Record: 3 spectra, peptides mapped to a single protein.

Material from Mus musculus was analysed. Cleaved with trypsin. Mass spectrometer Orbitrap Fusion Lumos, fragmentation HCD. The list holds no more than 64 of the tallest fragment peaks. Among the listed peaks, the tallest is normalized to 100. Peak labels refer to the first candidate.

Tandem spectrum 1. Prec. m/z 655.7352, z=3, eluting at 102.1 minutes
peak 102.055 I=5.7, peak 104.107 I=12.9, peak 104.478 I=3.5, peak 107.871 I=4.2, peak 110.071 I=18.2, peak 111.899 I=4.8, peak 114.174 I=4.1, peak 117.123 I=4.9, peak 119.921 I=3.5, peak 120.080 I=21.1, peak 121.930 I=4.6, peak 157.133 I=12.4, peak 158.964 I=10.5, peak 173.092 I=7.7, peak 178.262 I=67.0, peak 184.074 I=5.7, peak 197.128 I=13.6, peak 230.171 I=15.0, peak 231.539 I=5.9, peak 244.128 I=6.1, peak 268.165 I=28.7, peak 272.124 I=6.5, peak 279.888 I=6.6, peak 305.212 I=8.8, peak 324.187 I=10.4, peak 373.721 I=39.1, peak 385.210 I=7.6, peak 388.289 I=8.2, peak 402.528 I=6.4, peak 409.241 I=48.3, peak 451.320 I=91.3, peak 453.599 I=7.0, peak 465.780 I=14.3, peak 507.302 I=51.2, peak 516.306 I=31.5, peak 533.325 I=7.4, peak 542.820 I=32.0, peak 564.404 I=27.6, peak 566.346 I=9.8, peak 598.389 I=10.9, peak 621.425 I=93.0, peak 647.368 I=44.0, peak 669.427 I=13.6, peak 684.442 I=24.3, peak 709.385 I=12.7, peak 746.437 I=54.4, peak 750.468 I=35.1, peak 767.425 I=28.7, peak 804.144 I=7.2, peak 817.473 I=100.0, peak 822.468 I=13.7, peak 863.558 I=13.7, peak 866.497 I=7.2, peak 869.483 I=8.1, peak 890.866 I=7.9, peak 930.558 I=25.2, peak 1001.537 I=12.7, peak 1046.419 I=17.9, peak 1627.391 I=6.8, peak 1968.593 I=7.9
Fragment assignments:
- 451.320: y1 +K[+304.2071]
- 564.404: y2 +L
- 621.425: y3 +G
- 750.468: y4 +E
- 863.558: y5 +L
- 533.325: b2 +[+304.2071]-VE
- 647.368: b3 +N
- 746.437: b4 +V
- 817.473: b5 +A
- 930.558: b6 +I
- 566.346: y8-NH3++
- 173.092: internal TA
- 102.055: immonium E
- 305.212: whole tag
Leading candidate: [+304.2071]-VENVAITALEGLK[+304.2071]
Estimated confidence: secure

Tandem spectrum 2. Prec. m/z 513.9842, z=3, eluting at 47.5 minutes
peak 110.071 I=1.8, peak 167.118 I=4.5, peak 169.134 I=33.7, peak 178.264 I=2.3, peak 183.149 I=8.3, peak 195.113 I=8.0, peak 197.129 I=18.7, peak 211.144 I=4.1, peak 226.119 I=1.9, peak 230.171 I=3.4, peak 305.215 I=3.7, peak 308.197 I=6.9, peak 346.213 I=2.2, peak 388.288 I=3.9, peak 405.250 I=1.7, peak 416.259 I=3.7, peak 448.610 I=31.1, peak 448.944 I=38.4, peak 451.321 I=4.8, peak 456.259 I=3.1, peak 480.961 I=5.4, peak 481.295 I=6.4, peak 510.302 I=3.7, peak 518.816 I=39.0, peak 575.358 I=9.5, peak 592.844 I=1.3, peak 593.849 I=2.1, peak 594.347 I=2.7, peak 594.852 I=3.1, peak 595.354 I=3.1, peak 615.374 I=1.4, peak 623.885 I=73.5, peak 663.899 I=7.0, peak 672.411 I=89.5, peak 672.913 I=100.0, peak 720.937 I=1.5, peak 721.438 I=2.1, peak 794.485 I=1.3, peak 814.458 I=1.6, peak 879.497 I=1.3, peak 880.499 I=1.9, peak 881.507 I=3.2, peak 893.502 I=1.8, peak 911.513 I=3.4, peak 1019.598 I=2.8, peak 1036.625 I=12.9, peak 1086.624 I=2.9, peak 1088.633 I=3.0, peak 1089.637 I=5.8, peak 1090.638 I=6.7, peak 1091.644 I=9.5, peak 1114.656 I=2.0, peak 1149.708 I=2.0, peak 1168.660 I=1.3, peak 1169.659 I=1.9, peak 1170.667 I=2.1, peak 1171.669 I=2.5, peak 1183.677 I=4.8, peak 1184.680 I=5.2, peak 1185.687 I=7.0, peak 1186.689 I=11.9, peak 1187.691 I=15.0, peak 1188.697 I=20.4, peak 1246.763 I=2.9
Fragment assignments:
- 451.321: y1 +K[+304.2071]
- 1036.625: y6
- 518.816: y6++
- 1149.708: y7 +L
- 575.358: y7++
- 1246.763: y8 +P
- 623.885: y8++
- 416.259: y8+++
- 672.411: y9++ +P
- 448.610: y9+++
- 720.937: y10++ +P
- 480.961: y10+++
- 197.129: b2 +VP
- 794.485: y4-NH3
- 1019.598: y6-NH3
- 510.302: y6-NH3++
- 615.374: y8-NH3++
- 663.899: y9-NH3++
- 169.134: a2
- 167.118: internal PP-CO
- 183.149: internal PL-CO
- 195.113: internal PP
- 211.144: internal PL
- 226.119: internal PQ
- 308.197: internal PPL
- 405.250: internal PPPL
- 305.215: whole tag
- 448.944: y9+++ isotope
- 481.295: y10+++ isotope
- 672.913: y9++ isotope
- 721.438: y10++ isotope
Leading candidate: VPPPLPQFGRK[+304.2071]
Estimated confidence: secure

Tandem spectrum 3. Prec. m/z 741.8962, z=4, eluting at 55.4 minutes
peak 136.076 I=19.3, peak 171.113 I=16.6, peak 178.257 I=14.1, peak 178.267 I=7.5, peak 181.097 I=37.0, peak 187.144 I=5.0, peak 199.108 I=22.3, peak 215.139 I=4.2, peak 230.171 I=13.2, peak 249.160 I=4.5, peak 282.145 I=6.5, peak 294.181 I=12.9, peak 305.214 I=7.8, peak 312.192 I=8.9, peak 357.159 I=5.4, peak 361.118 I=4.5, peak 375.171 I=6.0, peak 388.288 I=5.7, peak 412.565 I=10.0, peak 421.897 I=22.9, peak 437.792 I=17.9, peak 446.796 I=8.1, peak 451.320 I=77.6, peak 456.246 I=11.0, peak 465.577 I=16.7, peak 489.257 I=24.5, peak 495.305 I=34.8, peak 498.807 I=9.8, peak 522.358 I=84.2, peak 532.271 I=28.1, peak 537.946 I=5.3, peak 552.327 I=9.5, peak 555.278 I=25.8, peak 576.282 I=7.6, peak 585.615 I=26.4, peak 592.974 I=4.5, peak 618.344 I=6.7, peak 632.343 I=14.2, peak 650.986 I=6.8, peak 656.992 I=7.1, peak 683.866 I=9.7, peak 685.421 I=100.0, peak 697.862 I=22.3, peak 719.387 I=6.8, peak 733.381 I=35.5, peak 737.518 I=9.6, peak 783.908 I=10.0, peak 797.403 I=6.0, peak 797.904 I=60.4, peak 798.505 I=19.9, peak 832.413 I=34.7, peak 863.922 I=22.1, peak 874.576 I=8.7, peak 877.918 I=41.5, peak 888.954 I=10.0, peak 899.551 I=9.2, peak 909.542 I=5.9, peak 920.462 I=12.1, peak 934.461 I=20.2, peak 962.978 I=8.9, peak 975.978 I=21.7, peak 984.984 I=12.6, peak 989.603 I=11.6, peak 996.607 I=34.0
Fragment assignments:
- 451.320: y1 +K[+304.2071]
- 522.358: y2 +A
- 685.421: y3 +Y
- 798.505: y4 +I
- 899.551: y5 +T
- 996.607: y6 +P
- 498.807: y6++
- 737.518: b1 +[+304.2071]-K[+304.2071]
- 874.576: b2 +H
- 437.792: b2++
- 989.603: b3 +N[+0.9840]
- 495.305: b3++
- 552.327: b4++ +N
- 632.343: b5++ +C[+57.0215]
- 421.897: b5+++
- 697.862: b6++ +M
- 465.577: b6+++
- 733.381: b7++ +A
- 489.257: b7+++
- 797.904: b8++ +E
- 532.271: b8+++
- 877.918: b9++ +C[+57.0215]
- 585.615: b9+++
- 934.461: b10++ +L
- 984.984: b11++ +T
- 656.992: b11+++
- 975.978: b11-H2O++
- 171.113: internal TP-CO
- 181.097: internal TP-H2O
- 187.144: internal LT-CO
- 199.108: internal TP
- 215.139: internal LT
- 294.181: internal LTP-H2O
- 312.192: internal LTP
- 357.159: internal C[+57.0215]LT-H2O
- 361.118: internal AEC[+57.0215]
- 375.171: internal C[+57.0215]LT
- 136.076: immonium Y
- 305.214: whole tag
Leading candidate: [+304.2071]-K[+304.2071]HN[+0.9840]NC[+57.0215]MAEC[+57.0215]LTPTIYAK[+304.2071]
Estimated confidence: secure

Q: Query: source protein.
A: Creatine kinase S-type, mitochondrial (Ckmt2, Q6P8J7).

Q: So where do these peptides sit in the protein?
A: KHNNCMAECLTPTIYAK (59-75), VENVAITALEGLK (188-200), VPPPLPQFGRK (409-419).

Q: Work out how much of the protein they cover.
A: 10% of the sequence (41 out of 419 residues).